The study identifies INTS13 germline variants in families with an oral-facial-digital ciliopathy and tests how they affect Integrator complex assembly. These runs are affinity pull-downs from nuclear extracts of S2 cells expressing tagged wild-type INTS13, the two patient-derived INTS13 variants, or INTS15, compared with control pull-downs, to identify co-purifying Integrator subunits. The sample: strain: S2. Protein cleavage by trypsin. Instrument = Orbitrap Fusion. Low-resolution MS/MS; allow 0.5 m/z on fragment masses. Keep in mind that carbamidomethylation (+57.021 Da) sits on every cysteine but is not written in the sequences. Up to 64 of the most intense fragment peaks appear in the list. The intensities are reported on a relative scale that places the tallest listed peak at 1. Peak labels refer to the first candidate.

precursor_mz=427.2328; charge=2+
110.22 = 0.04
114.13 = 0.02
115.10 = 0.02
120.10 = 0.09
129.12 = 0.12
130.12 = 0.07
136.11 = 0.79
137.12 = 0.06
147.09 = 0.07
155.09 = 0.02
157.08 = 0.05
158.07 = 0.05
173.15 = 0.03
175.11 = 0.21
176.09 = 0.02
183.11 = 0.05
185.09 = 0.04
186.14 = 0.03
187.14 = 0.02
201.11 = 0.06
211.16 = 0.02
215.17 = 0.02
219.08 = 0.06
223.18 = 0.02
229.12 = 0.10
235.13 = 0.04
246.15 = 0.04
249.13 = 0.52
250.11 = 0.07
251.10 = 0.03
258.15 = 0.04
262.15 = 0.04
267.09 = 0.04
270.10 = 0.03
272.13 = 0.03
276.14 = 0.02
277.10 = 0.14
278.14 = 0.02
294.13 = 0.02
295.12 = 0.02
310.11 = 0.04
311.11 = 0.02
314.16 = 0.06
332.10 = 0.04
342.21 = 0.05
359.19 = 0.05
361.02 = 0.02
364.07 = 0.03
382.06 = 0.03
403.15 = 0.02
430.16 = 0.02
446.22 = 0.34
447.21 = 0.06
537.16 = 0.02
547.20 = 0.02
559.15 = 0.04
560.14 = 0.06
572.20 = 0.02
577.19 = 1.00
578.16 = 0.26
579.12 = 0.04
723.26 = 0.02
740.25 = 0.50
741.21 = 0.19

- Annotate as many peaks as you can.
  175.11  y_1
246.15  y_2
359.19  y_3
446.22  y_4
577.19  y_5
740.25  y_6
277.10  b_2
157.08  y_1-H2O
229.12  y_2-NH3
342.21  y_3-NH3
723.26  y_6-NH3
249.13  a_2
136.11  imm. Y
447.21  y_4 M+1
578.16  y_5 M+1
741.21  y_6 M+1

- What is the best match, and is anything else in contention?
  IYMSLAR - 0.99

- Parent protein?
  Gag protein (gag, O96739, Drosophila melanogaster), residues 170 to 176.

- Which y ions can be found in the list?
  y1, y2, y3, y4, y5 and y6.

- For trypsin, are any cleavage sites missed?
  No missed sites.